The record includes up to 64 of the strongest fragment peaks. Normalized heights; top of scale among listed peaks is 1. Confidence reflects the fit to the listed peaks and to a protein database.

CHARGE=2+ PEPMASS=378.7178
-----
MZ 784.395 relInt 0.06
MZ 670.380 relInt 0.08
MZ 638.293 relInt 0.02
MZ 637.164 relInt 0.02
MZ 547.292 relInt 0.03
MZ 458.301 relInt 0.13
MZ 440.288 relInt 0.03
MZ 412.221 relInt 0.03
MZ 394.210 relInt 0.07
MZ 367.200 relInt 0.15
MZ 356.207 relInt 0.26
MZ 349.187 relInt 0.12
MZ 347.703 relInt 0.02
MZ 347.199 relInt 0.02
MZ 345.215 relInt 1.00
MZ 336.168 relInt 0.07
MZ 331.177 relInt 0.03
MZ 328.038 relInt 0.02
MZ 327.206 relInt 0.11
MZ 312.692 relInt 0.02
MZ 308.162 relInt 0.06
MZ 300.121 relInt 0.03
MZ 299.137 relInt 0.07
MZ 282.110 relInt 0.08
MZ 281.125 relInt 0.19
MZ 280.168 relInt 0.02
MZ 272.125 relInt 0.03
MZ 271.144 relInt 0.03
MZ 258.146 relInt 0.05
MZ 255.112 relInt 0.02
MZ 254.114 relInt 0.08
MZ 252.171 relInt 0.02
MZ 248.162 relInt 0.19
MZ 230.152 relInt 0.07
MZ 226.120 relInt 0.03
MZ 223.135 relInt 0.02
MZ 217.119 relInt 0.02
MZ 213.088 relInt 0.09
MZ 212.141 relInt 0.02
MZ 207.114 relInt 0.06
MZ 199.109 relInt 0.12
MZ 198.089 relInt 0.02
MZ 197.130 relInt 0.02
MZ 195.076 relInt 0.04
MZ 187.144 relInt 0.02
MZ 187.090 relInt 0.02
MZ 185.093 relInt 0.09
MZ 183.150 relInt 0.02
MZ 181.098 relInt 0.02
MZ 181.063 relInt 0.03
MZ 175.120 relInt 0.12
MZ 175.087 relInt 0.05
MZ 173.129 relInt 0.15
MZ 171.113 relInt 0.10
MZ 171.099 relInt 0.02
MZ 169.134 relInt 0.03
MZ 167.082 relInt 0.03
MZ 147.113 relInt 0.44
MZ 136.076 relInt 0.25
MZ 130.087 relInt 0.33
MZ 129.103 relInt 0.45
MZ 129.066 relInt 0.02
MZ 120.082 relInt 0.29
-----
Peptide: SPNLTPK
Confidence: tentative
Not ruled out: SPNLPTK - doubtful
The peaks leave doubt about the order of one residue pair.
Observed mass: 755.421 Da
Fragment matches under the best match: y1 (147.113) | y3 (345.215) | y4 (458.301) | b2 (185.093) | b3 (299.137) | b4 (412.221) | y1-H2O (129.103) | y1-NH3 (130.087) | y3-H2O (327.206) | y4-H2O (440.288) | b2-H2O (167.082) | b3-H2O (281.125) | b3-NH3 (282.110) | b4-H2O (394.210) | a3 (271.144) | int. TP-CO (171.113) | int. TP-H2O (181.098) | int. TP (199.109)

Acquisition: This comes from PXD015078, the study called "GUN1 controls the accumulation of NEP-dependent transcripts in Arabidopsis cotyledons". The analysed material came from Arabidopsis thaliana. Experimental condition: strain: Col-0; genotype: wild type; material: seedlings (cotyledons); treatment: lincomycin; time: 6 days after sowing; extract: soluble protein fraction. Proteolytic enzyme: trypsin. MS used: Q Exactive.